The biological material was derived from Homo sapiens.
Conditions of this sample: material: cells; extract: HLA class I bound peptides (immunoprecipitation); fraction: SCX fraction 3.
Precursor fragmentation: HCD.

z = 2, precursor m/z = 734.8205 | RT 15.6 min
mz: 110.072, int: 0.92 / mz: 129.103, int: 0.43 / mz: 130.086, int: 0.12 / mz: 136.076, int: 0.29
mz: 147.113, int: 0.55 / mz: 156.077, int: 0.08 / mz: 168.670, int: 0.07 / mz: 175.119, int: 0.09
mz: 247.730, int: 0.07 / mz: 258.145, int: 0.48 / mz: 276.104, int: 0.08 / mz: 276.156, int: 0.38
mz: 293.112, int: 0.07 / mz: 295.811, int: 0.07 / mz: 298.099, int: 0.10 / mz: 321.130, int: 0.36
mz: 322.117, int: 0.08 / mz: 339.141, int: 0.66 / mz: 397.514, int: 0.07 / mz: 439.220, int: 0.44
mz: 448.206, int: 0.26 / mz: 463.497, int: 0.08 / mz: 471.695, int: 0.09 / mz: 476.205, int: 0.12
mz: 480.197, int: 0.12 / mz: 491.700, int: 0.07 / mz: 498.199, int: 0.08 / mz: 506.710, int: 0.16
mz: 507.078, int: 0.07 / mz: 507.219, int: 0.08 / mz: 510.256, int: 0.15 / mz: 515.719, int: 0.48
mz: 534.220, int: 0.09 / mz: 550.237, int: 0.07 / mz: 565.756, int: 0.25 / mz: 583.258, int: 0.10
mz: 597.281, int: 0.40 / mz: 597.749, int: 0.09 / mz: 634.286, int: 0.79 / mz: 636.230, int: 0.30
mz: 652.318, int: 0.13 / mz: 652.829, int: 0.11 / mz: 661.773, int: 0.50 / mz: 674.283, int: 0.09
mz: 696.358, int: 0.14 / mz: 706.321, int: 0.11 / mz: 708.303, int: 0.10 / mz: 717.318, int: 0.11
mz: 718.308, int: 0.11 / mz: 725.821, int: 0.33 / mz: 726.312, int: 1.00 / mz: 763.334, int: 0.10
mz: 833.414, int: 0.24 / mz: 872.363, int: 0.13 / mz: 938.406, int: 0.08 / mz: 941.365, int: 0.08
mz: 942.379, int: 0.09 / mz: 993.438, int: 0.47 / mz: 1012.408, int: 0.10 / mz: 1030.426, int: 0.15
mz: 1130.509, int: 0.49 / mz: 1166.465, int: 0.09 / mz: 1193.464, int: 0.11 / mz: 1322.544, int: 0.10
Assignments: 110.07 is H immonium, 129.10 is y1-H2O, 130.09 is y1-NH3, 136.08 is Y immonium, 147.11 is y1, 258.15 is y2-H2O, 276.16 is y2, 293.11 is internal YE, 298.10 is internal HC[+57.0215], 321.13 is b3-H2O, 322.12 is b3-NH3, 339.14 is b3, 439.22 is y3, 448.21 is a4, 476.21 is b4, 480.20 is b8(2+), 506.71 is b9-H2O(2+), 510.26 is y4, 515.72 is b9(2+), 565.76 is y9(2+), 597.28 is y5, 634.29 is y10(2+), 636.23 is b5, 661.77 is b11(2+), 696.36 is y6, 725.82 is prec-H2O(2+), 726.31 is prec-NH3(2+), 833.41 is y7, 872.36 is b7, 942.38 is b8-NH3, 993.44 is y8, 1012.41 is b9-H2O, 1030.43 is b9, 1130.51 is y9, 1322.54 is b11
Best hit: SNHHC[+57.0215]HVSAYEK [almost certain]
Elemental formula: C61H89N21O20S
Monoisotopic mass: 1467.6313 Da
Mass error: -3.3 ppm
Backbone bonds with an ion: 10 of 11
Stretches of unproven order: S1-N2